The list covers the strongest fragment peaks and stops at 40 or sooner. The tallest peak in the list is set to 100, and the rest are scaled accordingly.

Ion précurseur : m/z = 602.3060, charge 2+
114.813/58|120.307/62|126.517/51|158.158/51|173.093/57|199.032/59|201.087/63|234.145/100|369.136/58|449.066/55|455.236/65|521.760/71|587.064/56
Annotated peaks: y2 +SK = 234.145, b2 +AE = 201.087, a2 = 173.093
First choice: AETM[Oxidation]SAHLISK, tentative
Neutral mass: 1202.597 Da

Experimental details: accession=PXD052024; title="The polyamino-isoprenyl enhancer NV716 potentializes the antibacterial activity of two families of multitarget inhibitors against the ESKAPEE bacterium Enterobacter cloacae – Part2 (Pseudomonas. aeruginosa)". The material is from Pseudomonas aeruginosa BWHPSA046. Sample conditions: strain: PAO1; material: total cell lysate; extract: streptavidin enrichment of desthiobiotin-clicked proteins. Enzymatic digestion was performed using trypsin. Source instrument: Q Exactive Plus. Peaks come from MaxQuant's processed lists, in which most multiply charged fragments are given as 1+.